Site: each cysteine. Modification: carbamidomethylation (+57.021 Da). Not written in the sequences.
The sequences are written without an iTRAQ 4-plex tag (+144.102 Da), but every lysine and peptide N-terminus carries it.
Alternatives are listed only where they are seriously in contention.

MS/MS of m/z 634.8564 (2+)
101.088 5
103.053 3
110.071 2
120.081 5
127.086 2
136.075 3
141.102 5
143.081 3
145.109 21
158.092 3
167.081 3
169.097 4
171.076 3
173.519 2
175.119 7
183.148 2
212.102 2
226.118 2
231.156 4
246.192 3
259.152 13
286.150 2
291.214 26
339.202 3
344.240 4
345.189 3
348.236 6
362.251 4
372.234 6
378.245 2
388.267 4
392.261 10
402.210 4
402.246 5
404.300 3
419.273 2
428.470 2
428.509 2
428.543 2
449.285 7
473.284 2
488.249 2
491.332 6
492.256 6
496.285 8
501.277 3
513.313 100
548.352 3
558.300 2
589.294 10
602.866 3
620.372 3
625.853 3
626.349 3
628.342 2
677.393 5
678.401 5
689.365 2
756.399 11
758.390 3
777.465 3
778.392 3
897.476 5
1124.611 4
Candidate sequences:
1. NLPATDPLQR, 99%
PTMs: only the fixed ones; Precursor mass error: -1.9 ppm; Matched intensity: 52%; Cleavages seen: 5 of 9; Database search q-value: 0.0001; From protein: Extracellular matrix protein 1 (ECM1, Q16610); Observed mass: 1267.698 Da; Residues whose order the peaks leave open: P3-T5, P7-Q9
Fragment matches: internal PA-CO at 141.102, intact tag at 145.109, y1-NH3 at 158.092, internal PA at 169.097, y1 at 175.119, a1 at 231.156, b1 at 259.152, y2-NH3 at 286.150, internal PLQ at 339.202, a2 at 344.240, b2 at 372.234, y4-NH3 at 496.285, y4 at 513.313, prec-H2O^2 at 625.853, prec-NH3^2 at 626.349, y5 at 628.342, b6 at 756.399, y8 at 897.476

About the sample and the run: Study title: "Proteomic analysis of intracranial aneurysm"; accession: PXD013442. Species sampled: Homo sapiens. Pooled tissue disrupted in liquid nitrogen, lysed in 0.5% SDS/100 mM TEAB, BCA assay; serum pooled and depleted with MARS-14 column; iTRAQ labelling; LC-MS/MS on LTQ Orbitrap. Sample details: material: brain vessel tissue; groups in itraq mix: control and three intracranial aneurysm subgroups (pooled). Enzymatic digestion was performed using trypsin. Measured on LTQ Orbitrap (HCD).